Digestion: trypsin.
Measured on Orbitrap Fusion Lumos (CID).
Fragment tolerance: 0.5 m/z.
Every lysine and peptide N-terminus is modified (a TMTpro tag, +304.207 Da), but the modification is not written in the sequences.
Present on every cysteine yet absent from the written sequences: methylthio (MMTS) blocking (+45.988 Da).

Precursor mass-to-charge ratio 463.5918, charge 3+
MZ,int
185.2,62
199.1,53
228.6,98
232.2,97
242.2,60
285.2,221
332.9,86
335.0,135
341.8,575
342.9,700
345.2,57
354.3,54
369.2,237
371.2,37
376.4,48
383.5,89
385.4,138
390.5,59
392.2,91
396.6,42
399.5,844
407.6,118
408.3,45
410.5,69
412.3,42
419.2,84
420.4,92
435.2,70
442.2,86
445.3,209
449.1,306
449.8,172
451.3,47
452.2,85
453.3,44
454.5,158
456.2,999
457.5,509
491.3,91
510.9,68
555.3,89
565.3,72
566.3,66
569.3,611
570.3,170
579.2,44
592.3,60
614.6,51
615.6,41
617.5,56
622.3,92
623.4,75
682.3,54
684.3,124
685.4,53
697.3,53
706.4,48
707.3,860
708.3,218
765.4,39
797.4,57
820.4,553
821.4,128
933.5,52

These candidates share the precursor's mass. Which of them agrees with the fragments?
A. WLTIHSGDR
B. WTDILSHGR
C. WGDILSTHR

B, that is, WTDILSHGR.

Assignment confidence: firm, 99%
Ions assigned:
| m/z | ion |
|---|---|
| 228.6 | y4^2 |
| 232.2 | y2 |
| 285.2 | y5^2 |
| 332.9 | y6-H2O^2 |
| 341.8 | y6^2 |
| 369.2 | y3 |
| 399.5 | y7^2 |
| 449.8 | y8^2 |
| 456.2 | y4 |
| 457.5 | prec-H2O^3 |
| 491.3 | b1 |
| 510.9 | b6^2 |
| 569.3 | y5 |
| 570.3 | y5 isotope |
| 579.2 | b7^2 |
| 592.3 | b2 |
| 682.3 | y6 |
| 707.3 | b3 |
| 708.3 | b3 isotope |
| 797.4 | y7 |
| 820.4 | b4 |
| 821.4 | b4 isotope |
| 933.5 | b5 |